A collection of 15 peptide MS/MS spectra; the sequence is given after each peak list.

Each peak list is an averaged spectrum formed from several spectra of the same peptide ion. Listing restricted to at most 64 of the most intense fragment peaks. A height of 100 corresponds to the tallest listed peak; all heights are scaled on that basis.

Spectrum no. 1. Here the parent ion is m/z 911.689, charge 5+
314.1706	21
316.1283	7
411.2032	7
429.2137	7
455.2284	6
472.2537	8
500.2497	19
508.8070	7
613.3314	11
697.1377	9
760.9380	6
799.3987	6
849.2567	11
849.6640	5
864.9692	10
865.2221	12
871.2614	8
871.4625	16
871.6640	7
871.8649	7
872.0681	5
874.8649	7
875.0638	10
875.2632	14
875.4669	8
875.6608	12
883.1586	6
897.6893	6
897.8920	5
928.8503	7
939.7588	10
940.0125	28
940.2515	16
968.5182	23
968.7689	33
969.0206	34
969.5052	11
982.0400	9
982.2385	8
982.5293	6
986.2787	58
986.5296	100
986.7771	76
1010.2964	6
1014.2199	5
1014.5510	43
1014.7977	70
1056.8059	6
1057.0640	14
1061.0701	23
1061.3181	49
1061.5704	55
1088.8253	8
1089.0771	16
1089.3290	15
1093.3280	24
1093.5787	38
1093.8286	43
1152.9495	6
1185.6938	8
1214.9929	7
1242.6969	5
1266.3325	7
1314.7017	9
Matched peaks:
- 508.8070: y9++
- 1185.6938: y21++
- 1242.6969: y22++ +N
- 883.1586: y23+++ +Y
- 928.8503: y24+++ +H
- 1152.9495: y29+++
- 1214.9929: y30+++ +W
- 1314.7017: y33+++ +ADI
- 874.8649: y36^5 +EWL
- 314.1706: b3+ +ALE
- 500.2497: b4+ +W
- 613.3314: b5+ +L
- 799.3987: b7+ +AD
- 472.2537: a4+
- 875.0638: y36^5 isotope
- 875.2632: y36^5 2nd isotope
- 875.4669: y36^5 3rd isotope
Interpretation: ALEWLADIWWDDKKHYNPSLKDRLTISKDTSKNQVVLK [probable]
Mods: none

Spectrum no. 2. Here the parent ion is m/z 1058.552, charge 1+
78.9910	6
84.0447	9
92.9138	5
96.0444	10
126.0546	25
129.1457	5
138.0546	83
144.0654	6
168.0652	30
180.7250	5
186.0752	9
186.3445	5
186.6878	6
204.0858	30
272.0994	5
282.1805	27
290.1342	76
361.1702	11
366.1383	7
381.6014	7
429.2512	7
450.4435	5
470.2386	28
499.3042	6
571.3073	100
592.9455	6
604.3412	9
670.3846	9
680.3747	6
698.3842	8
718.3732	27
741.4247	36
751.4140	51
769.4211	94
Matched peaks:
- 290.1342: y3+ +PSS
- 361.1702: y4+ +A
- 571.3073: y6+ +PL
- 718.3732: y7+ +F
- 698.3842: b7+
- 769.4211: b8+ +A
- 470.2386: b5-H2O+
- 680.3747: b7-H2O+
- 751.4140: b8-H2O+
- 670.3846: a7+
- 741.4247: a8+
- 282.1805: int. PLA
- 429.2512: int. FPLA
Interpretation: GPSVFPLAPSS [probable]
Mods: none

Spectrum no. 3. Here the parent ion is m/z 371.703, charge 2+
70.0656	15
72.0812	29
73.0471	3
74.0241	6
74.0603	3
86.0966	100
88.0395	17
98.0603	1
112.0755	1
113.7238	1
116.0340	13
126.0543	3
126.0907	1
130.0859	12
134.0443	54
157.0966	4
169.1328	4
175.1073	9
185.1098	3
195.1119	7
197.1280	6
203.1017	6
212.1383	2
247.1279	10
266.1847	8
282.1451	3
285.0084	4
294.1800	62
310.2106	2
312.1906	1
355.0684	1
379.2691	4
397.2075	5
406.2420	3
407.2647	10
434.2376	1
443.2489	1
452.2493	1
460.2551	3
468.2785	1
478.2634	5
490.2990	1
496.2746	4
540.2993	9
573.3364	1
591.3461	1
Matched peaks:
- 134.0443: y1+ +D
- 247.1279: y2+ +L
- 443.2489: y4+ +PV
- 540.2993: y5+ +P
- 203.1017: b2+ +TT
- 397.2075: b4+ +PP
- 496.2746: b5+ +V
- 116.0340: y1-H2O+
- 282.1451: b3-H2O+
- 478.2634: b5-H2O+
- 591.3461: b6-H2O+
- 74.0603: a1+
- 175.1073: a2+
- 468.2785: a5+
- 169.1328: int. PV-CO
- 195.1119: int. PP
- 197.1280: int. PV
- 294.1800: int. PPV
- 310.2106: int. PVL
- 407.2647: int. PPVL
- 70.0656: imm. P
- 72.0812: imm. V
- 86.0966: imm. L/I
- 88.0395: imm. D
Interpretation: TTPPVLD [secure]
Mods: none

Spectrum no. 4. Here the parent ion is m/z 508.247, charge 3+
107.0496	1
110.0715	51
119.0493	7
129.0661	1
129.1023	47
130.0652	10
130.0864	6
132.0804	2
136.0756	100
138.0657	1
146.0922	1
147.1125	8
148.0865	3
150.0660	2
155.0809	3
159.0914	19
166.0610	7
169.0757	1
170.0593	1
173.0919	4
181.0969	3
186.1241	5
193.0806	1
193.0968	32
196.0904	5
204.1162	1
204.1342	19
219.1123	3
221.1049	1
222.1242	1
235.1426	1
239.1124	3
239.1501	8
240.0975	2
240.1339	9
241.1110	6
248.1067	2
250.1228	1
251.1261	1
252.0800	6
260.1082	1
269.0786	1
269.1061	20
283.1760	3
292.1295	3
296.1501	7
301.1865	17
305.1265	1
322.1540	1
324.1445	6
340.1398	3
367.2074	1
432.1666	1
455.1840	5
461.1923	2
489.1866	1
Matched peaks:
- 147.1125: y1+ +K
- 204.1342: y2+ +G
- 301.1865: y3+ +P
- 489.1866: b4+
- 129.1023: y1-H2O+
- 130.0864: y1-NH3+
- 186.1241: y2-H2O+
- 283.1760: y3-H2O+
- 193.0968: a2+
- 324.1445: a3+
- 461.1923: a4+
- 155.0809: int. PG
- 241.1110: int. MH-CO
- 269.1061: int. MH
- 292.1295: int. YQ
- 432.1666: int. YMH
- 455.1840: int. MHW
- 110.0715: imm. H
- 136.0756: imm. Y
- 159.0914: imm. W
Interpretation: GYMHWYQQKPGK [probable]
Mods: none

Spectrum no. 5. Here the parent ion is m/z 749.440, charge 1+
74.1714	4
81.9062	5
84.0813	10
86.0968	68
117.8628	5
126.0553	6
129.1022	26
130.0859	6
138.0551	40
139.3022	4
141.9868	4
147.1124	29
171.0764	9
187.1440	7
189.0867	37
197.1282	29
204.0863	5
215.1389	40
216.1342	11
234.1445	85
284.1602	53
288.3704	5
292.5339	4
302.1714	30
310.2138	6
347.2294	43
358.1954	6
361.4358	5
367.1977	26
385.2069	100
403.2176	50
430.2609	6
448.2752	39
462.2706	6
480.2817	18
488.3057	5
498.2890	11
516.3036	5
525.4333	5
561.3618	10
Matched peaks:
- 147.1124: y1+ +K
- 234.1445: y2+ +S
- 347.2294: y3+ +L
- 448.2752: y4+ +T
- 561.3618: y5+ +L
- 189.0867: b2+ +ST
- 302.1714: b3+ +L
- 403.2176: b4+ +T
- 516.3036: b5+ +L
- 129.1022: y1-H2O+
- 216.1342: y2-H2O+
- 430.2609: y4-H2O+
- 385.2069: b4-H2O+
- 498.2890: b5-H2O+
- 488.3057: a5+
- 187.1440: int. TL-CO
- 197.1282: int. TL-H2O
- 215.1389: int. TL
- 84.0813: imm. K-NH3
- 86.0968: imm. L/I
Interpretation: STLTLSK [secure]
Mods: none

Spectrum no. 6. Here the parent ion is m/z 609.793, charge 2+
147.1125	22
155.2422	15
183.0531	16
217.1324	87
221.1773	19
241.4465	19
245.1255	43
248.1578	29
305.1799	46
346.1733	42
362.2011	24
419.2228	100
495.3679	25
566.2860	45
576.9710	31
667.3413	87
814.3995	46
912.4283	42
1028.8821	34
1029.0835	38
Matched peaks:
- 147.1125: y1+ +K
- 248.1578: y2+ +T
- 305.1799: y3+ +G
- 362.2011: y4+ +G
- 419.2228: y5+ +G
- 566.2860: y6+ +F
- 667.3413: y7+ +T
- 814.3995: y8+ +F
- 217.1324: int. PF-CO
- 245.1255: int. PF
- 346.1733: int. PFT
Interpretation: SGYPFTFGGGTK [secure]
Mods: none

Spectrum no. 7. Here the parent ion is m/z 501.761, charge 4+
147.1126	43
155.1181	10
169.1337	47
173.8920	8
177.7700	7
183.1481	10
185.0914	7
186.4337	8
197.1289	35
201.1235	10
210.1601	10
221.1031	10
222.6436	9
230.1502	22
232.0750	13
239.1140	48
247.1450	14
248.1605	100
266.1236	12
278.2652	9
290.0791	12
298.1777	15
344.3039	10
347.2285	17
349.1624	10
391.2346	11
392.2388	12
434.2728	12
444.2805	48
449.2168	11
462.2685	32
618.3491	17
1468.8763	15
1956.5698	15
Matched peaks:
- 147.1126: y1+ +K
- 248.1605: y2+ +T
- 347.2285: y3+ +V
- 444.2805: y4+ +P
- 222.6436: y4++
- 618.3491: y6+ +SS
- 391.2346: b3+ +KVY
- 462.2685: b4+ +A
- 230.1502: y2-H2O+
- 210.1601: b2-H2O+
- 434.2728: a4+
- 169.1337: int. PV-CO
- 185.0914: int. SP
- 197.1289: int. PV
- 201.1235: int. VT
- 221.1031: int. TH-H2O
- 232.0750: int. AC(+57.02)
- 239.1140: int. TH
- 266.1236: int. HQ
- 290.0791: int. C(+57.02)E
- 298.1777: int. PVT
Interpretation: KVYAC(+57.02)EVTHQGLSSPVTK [probable]
Mods: carbamidomethylation on C5

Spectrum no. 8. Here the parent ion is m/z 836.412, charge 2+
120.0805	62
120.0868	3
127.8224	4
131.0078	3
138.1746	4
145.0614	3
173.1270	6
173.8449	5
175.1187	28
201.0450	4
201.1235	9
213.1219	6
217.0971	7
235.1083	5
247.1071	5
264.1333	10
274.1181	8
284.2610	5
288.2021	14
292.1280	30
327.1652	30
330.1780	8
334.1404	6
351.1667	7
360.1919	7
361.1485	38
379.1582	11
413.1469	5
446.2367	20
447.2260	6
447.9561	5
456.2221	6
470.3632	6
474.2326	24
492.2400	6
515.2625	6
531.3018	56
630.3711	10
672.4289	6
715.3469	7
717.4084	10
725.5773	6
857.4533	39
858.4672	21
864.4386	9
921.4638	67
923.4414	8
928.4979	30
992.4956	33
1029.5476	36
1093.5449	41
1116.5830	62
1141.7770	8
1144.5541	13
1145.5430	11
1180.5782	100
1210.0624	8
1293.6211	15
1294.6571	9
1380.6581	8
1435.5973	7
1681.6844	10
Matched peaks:
- 175.1187: y1+ +R
- 288.2021: y2+ +I
- 531.3018: y4+ +GW
- 630.3711: y5+ +V
- 717.4084: y6+ +S
- 864.4386: y7+ +M(+15.99)
- 921.4638: y8+ +G
- 992.4956: y9+ +A
- 1093.5449: y10+ +T
- 1180.5782: y11+ +S
- 145.0614: b2+ +SG
- 292.1280: b3+ +F
- 379.1582: b4+ +S
- 492.2400: b5+ +L
- 857.4533: y8-CH4SO+
- 928.4979: y9-CH4SO+
- 1029.5476: y10-CH4SO+
- 1116.5830: y11-CH4SO+
- 274.1181: b3-H2O+
- 361.1485: b4-H2O+
- 474.2326: b5-H2O+
- 264.1333: a3+
- 351.1667: a4+
- 173.1270: int. SL-CO
- 201.1235: int. SL
- 217.0971: int. FS-H2O
- 235.1083: int. FS
- 334.1404: int. M(+15.99)SV
- 120.0805: imm. F
- 858.4672: y8-CH4SO+ isotope
Interpretation: SGFSLSTAGM(+15.99)SVGWIR [secure]
Mods: oxidation on M10

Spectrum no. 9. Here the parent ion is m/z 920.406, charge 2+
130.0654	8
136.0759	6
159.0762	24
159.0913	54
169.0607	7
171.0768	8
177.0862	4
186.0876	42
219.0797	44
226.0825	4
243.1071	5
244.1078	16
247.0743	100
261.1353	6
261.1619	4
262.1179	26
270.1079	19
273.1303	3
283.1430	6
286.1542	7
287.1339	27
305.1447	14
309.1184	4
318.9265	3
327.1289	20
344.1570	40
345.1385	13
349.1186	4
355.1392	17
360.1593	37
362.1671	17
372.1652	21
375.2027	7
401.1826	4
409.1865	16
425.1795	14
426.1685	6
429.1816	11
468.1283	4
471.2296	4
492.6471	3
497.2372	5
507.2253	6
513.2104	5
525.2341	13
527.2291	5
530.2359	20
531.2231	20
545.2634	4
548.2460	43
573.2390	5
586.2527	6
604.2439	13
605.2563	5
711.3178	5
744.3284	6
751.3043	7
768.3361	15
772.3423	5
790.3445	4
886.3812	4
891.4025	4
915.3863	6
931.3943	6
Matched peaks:
- 177.0862: y2+ +GT
- 305.1447: y3+ +Q
- 362.1671: y4+ +G
- 548.2460: y5+ +W
- 247.0743: b2+ +DM
- 360.1593: b3+ +I
- 507.2253: b4+ +F
- 768.3361: b6+ +NF
- 931.3943: b7+ +Y
- 159.0762: y2-H2O+
- 287.1339: y3-H2O+
- 344.1570: y4-H2O+
- 345.1385: y4-NH3+
- 530.2359: y5-H2O+
- 531.2231: y5-NH3+
- 744.3284: y7-H2O+
- 891.4025: y8-H2O+
- 604.2439: b5-NH3+
- 751.3043: b6-NH3+
- 219.0797: a2+
- 186.0876: int. GQ
- 243.1071: int. GQG
- 244.1078: int. WG
- 261.1619: int. IF
- 262.1179: int. FN
- 286.1542: int. VW
- 372.1652: int. WGQ
- 375.2027: int. IFN
- 401.1826: int. DVW
- 409.1865: int. FNF
- 425.1795: int. NFY
- 426.1685: int. YFD
- 429.1816: int. WGQG
- 471.2296: int. VWGQ
- 525.2341: int. YFDV
- 573.2390: int. FYFD
- 136.0759: imm. Y
- 159.0913: imm. W
- 605.2563: b5-NH3+ isotope
Interpretation: DMIFNFYFDVWGQGT [secure]
Mods: none

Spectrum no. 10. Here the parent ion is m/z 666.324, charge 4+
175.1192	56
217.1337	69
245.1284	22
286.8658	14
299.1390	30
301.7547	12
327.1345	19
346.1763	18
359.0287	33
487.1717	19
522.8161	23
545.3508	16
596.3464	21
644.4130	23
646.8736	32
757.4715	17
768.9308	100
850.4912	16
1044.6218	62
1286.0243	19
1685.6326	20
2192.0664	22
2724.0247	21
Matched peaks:
- 175.1192: y1+ +R
- 545.3508: y4+ +EIK
- 644.4130: y5+ +V
- 1044.6218: y10+
- 522.8161: y10++
- 596.3464: y11++ +F
- 646.8736: y12++ +T
- 768.9308: y14++ +PF
- 850.4912: y15++ +Y
- 327.1345: b2+ +YY
- 487.1717: b3+ +C(+57.02)
- 299.1390: a2+
- 217.1337: int. PF-CO
- 245.1284: int. PF
- 346.1763: int. PFT
Interpretation: YYC(+57.02)FQGSGYPFTFGGGTKVEIKR [probable]
Mods: carbamidomethylation on C3

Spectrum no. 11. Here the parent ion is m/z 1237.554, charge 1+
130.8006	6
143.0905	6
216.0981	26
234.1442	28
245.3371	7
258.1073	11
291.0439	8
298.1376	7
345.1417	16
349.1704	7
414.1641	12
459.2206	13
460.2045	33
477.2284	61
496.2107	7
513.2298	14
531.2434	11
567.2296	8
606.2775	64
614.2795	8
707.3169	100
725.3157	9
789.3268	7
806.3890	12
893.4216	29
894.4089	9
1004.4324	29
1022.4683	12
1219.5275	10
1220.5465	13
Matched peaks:
- 234.1442: y2+ +SK
- 349.1704: y3+ +D
- 477.2284: y4+ +Q
- 606.2775: y5+ +E
- 707.3169: y6+ +T
- 806.3890: y7+ +V
- 893.4216: y8+ +S
- 1022.4683: y9+ +E
- 216.0981: b2+ +SQ
- 345.1417: b3+ +E
- 531.2434: b5+ +SV
- 1004.4324: b9+
- 459.2206: y4-H2O+
- 513.2298: b5-H2O+
- 614.2795: b6-H2O+
- 1219.5275: prec-H2O+
- 1220.5465: prec-NH3+
- 258.1073: int. QE
Interpretation: SQESVTEQDSK [secure]
Mods: none

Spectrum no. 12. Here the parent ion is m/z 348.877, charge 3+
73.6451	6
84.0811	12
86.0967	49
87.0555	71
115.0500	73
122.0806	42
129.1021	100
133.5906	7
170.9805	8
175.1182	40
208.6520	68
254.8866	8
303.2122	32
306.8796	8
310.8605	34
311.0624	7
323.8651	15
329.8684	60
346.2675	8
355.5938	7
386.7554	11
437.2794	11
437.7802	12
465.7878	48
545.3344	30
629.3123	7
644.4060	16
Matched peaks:
- 175.1182: y1+ +R
- 303.2122: y2+ +K
- 208.6520: y3++ +I
- 545.3344: y4+ +E
- 644.4060: y5+ +V
- 386.7554: y6++ +K
- 437.2794: y7++ +T
- 465.7878: y8++ +G
- 310.8605: y8+++
- 329.8684: y9+++ +G
- 115.0500: b2+ +GG
- 87.0555: a2+
- 84.0811: imm. K-NH3
- 86.0967: imm. L/I
- 437.7802: y7++ isotope
Interpretation: GGGTKVEIKR [secure]
Mods: none

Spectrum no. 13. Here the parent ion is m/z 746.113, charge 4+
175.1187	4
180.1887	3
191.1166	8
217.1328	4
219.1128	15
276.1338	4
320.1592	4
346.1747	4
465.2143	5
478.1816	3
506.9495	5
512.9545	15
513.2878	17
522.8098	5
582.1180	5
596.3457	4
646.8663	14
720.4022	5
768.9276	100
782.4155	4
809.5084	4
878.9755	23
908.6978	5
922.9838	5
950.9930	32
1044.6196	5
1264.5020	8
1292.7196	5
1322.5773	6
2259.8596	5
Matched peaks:
- 175.1187: y1+ +R
- 1044.6196: y10+
- 522.8098: y10++
- 596.3457: y11++ +F
- 1292.7196: y12+ +T
- 646.8663: y12++
- 720.4022: y13++ +F
- 768.9276: y14++ +P
- 512.9545: y14+++
- 878.9755: y16++ +GY
- 950.9930: y18++ +GS
- 219.1128: b2+ +FA
- 320.1592: b3+ +T
- 465.2143: b4-H2O+
- 1264.5020: b11-H2O+
- 191.1166: a2+
- 276.1338: int. FQ
- 346.1747: int. PFT
- 513.2878: y14+++ isotope
Interpretation: FATYYC(+57.02)FQGSGYPFTFGGGTKVEIKR [probable]
Mods: carbamidomethylation on C6

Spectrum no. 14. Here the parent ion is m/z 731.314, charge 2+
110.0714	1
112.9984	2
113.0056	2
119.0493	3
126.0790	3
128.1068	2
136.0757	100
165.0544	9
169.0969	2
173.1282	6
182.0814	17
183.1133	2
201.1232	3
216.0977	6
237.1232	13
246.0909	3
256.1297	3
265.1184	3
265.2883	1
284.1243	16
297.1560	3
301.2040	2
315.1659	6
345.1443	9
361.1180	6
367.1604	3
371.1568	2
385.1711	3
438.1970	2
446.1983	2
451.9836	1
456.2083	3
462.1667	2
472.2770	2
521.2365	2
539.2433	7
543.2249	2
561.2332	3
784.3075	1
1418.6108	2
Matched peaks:
- 182.0814: y1+ +Y
- 345.1443: y2+ +Y
- 201.1232: b2+ +VT
- 315.1659: b3+ +N
- 561.2332: b5+ +MD
- 183.1133: b2-H2O+
- 297.1560: b3-H2O+
- 543.2249: b5-H2O+
- 173.1282: a2+
- 169.0969: int. PA
- 216.0977: int. TN
- 237.1232: int. TY-CO
- 246.0909: int. NM
- 265.1184: int. TY
- 284.1243: int. DPA
- 361.1180: int. NMD
- 385.1711: int. PADT
- 456.2083: int. PADTA
- 462.1667: int. TNMD
- 136.0757: imm. Y
Interpretation: VTNMDPADTATYY [secure]
Mods: none

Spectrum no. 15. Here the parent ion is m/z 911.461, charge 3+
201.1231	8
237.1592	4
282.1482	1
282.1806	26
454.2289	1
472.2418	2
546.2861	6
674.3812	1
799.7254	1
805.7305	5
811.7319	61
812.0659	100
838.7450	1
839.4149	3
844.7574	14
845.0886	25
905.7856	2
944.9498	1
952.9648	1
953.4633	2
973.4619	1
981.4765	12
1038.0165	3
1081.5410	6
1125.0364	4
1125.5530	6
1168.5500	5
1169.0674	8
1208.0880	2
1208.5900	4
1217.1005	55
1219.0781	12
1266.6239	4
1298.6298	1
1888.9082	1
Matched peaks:
- 546.2861: y5+
- 674.3812: y6+ +K
- 1298.6298: y11+
- 952.9648: y16++
- 981.4765: y17++ +G
- 1038.0165: y18++ +L
- 1081.5410: y19++ +S
- 1217.1005: y22++ +PSS
- 811.7319: y22+++
- 1266.6239: y23++ +V
- 844.7574: y23+++
- 201.1231: b2+ +VT
- 1208.0880: y22-H2O++
- 282.1806: b3-H2O+
- 905.7856: prec-NH3+++
- 472.2418: int. PSSSL
- 812.0659: y22+++ isotope
- 845.0886: y23+++ isotope
- 953.4633: y16++ isotope
- 1208.5900: y22-H2O++ isotope
Interpretation: VTVPSSSLGTQTYIC(+57.02)NVNHKPSNTK [probable]
Mods: carbamidomethylation on C15

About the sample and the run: The method of fragmentation was HCD.